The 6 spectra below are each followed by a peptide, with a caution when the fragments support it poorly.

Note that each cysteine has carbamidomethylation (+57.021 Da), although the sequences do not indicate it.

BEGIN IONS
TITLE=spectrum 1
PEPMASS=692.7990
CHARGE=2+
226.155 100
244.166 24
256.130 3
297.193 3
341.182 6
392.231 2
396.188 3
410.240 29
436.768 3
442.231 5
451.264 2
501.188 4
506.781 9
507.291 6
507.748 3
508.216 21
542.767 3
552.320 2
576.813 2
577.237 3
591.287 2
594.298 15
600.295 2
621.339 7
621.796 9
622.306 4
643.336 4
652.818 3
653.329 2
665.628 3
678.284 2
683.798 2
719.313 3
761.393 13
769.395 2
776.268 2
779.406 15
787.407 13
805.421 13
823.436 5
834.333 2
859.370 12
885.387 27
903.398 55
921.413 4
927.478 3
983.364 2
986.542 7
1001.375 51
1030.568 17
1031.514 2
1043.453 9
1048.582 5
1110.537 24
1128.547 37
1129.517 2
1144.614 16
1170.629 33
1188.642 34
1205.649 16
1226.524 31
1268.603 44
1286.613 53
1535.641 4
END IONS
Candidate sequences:
1. S[Phospho]IEAS[Phospho]VHVSAPK 55%
2. S[Phospho]IEASVHVS[Phospho]APK 5%
3. something else 40%
Ions assigned under the best match: 226.155: y(2)-H2O; 885.387: b(8)-H3PO4; 244.166: y(2); 1043.453: b(10)-H3PO4; 621.339: y(6)-NH3; 297.193: y(3)-H2O; 600.295: y(11)-H2O++; 983.364: b(8); 683.798: precursor-H2O++

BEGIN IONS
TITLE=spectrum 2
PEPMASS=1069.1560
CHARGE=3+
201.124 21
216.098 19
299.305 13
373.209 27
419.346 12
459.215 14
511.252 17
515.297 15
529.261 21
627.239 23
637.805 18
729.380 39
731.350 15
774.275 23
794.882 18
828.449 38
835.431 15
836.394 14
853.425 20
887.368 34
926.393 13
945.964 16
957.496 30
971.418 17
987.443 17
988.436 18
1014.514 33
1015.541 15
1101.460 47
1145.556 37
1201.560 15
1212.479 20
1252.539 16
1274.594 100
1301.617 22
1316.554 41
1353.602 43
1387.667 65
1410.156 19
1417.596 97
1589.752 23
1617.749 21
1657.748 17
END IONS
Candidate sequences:
1. KEGISDVVEGMELNSSITSQDVLM[Oxidation]SS[Phospho]PEK 85%
2. KEGISDVVEGMELNSSITSQDVLM[Oxidation]S[Phospho]SPEK 15%
Ions assigned under the best match: 1274.594: b(12); 1417.596: y(12); 1387.667: b(13); 1101.460: y(9); 1353.602: y(12)-CH4SO; 1316.554: y(11); 729.380: b(7); 828.449: b(8); 1145.556: b(11); 887.368: y(7); 1014.514: b(10); 957.496: b(9); 373.209: y(3); 774.275: y(6); 627.239: y(5); 201.124: int. IS; 529.261: y(5)-H3PO4; 1212.479: y(10)-NH3; 216.098: int. SQ; 637.805: b(12)++; 794.882: b(15)++

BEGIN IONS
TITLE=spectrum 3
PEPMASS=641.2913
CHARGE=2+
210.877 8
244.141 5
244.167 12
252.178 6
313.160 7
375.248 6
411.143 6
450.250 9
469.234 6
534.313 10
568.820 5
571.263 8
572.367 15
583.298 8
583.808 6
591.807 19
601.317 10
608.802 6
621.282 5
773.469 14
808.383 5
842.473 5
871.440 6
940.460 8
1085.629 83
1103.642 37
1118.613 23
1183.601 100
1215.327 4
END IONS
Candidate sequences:
1. SRS[Phospho]PIIHS[Phospho]PK 98%
Ions assigned: 773.469: y(7)-H3PO4; 244.167: y(2); 450.250: y(4)-H3PO4; 940.460: y(8)-H3PO4; 313.160: b(3)-H3PO4; 871.440: y(7); 411.143: b(3); 621.282: b(5); 244.141: b(2)

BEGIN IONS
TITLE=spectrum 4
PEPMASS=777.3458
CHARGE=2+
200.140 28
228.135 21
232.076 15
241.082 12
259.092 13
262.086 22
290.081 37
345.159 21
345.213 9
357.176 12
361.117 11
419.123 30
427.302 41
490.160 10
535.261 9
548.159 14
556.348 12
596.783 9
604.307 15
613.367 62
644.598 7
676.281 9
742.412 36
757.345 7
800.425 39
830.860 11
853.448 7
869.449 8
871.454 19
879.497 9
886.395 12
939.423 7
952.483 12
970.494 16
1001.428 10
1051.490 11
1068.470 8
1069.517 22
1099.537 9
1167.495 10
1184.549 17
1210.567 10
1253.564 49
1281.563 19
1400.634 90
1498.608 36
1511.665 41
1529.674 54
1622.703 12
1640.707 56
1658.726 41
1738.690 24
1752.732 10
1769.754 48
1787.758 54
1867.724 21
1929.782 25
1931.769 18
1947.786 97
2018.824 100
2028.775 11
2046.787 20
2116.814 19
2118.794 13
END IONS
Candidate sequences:
1. NLEETS[Phospho]PVTQAER 75%
2. NLEET[Phospho]SPVTQAER 10%
Ions assigned under the best match: 800.425: y(7); 200.140: a(2); 228.135: b(2); 970.494: y(9)-H3PO4; 604.307: y(5); 357.176: b(3); 1099.537: y(10)-H3PO4; 869.449: y(8)-H3PO4; 1068.470: y(9)

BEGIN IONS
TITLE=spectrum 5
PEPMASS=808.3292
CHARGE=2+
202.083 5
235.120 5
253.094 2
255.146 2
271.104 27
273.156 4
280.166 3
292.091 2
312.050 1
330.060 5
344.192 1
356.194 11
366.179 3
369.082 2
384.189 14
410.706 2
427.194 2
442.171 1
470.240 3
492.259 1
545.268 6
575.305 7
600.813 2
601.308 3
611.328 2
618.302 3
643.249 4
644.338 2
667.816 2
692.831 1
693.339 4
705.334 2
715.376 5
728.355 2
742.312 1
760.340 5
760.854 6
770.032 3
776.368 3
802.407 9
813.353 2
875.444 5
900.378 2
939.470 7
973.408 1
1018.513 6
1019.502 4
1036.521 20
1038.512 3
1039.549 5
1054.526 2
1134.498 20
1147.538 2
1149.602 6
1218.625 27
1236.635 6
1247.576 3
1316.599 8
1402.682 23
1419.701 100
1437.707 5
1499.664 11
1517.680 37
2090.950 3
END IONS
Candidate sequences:
1. SNS[Phospho]LPHSAVSNAGS[Phospho]K 50%
2. S[Phospho]NSLPHSAVSNAGS[Phospho]K 50%
Ions assigned under the best match: 271.104: b(3)-H3PO4; 1134.498: y(11); 1036.521: y(11)-H3PO4; 384.189: b(4)-H3PO4; 802.407: y(9)-H3PO4; 1316.599: y(13)-H3PO4; 939.470: y(10)-H3PO4; 575.305: y(12)-H3PO4++; 545.268: y(6)-H3PO4; 1149.602: y(12)-H3PO4; 715.376: y(8)-H3PO4; 202.083: b(2); 875.444: b(9)-H3PO4; 273.156: y(3)-H3PO4; 643.249: y(6); 470.240: y(10)-H3PO4++; 618.302: b(6)-H3PO4; 776.368: b(8)-H3PO4; 1247.576: y(12); 369.082: b(3); 900.378: y(9); 705.334: b(7)-H3PO4; 813.353: y(8); 644.338: y(7)-H3PO4; 742.312: y(7); 973.408: b(9); 344.192: y(4)-H3PO4; 492.259: int. PHSAV; 442.171: y(4)

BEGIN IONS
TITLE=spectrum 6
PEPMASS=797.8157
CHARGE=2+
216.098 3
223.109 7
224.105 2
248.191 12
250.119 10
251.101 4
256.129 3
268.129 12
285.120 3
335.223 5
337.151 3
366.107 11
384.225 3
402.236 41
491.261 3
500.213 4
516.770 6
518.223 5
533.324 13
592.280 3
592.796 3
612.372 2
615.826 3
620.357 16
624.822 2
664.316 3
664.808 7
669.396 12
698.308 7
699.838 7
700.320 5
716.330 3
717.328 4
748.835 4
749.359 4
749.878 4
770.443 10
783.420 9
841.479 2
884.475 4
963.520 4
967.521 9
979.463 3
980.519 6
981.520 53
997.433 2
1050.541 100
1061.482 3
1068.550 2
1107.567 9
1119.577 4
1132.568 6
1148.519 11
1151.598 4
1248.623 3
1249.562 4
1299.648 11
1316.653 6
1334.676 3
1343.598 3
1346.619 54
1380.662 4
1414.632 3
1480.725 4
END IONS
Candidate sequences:
1. TNS[Phospho]M[Oxidation]GS[Phospho]ATGPLPGTK 95%
Ions assigned: 402.236: y(4); 669.396: y(7); 770.443: y(8); 967.521: y(11)-H3PO4; 698.308: y(14)-H3PO4++; 748.835: precursor-H3PO4++; 384.225: y(4)-H2O; 285.120: b(3)-H3PO4; 216.098: b(2); 612.372: y(6); 841.479: y(9)

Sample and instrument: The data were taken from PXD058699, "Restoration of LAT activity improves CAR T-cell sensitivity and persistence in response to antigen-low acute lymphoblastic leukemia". Origin (species): Homo sapiens. The enzyme used for digestion was trypsin. Analysis was carried out on Q Exactive HF-X. These are deconvoluted peaks, so an ion of higher charge, the precursor included, can appear at its 1+ m/z.